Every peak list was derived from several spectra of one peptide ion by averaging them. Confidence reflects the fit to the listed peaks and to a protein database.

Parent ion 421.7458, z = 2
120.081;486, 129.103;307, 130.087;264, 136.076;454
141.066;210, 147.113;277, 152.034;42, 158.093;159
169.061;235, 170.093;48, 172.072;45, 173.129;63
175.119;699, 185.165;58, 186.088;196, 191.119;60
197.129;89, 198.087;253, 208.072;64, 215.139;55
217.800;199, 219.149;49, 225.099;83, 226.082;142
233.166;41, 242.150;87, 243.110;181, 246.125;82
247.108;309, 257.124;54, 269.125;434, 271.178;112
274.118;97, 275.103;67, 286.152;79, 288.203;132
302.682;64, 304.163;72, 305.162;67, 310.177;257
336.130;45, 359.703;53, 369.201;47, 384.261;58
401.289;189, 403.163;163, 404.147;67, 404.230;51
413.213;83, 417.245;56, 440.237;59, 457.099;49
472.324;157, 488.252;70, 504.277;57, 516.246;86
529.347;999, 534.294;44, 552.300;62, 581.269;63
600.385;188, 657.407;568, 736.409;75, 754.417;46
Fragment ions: y1 +R 175.12, y2 +L 288.20, y3 +L 401.29, y4 +A 472.32, y5 +G 529.35, y6 +A 600.39, y7 +G 657.41, b2 +AN 186.09, b3 +G 243.11, y2-17 271.18, y3-17 384.26, y8-17 754.42, b2-17 169.06, b3-18 225.10, b3-17 226.08, a2 158.09, internal-NG 172.07, internal-GAL 242.15, internal-GAGA 257.12
Best hit: ANGAGALLR - confident
Elemental formula: C35H63N13O11 | Monoisotopic mass: 841.4770 Da | Source protein: Endo-type membrane-bound lytic murein transglycosylase A (emtA, P0C960) | Residues whose order the peaks leave open: A1-N2

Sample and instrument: Biological source: Escherichia coli. MS/MS fragmentation: HCD.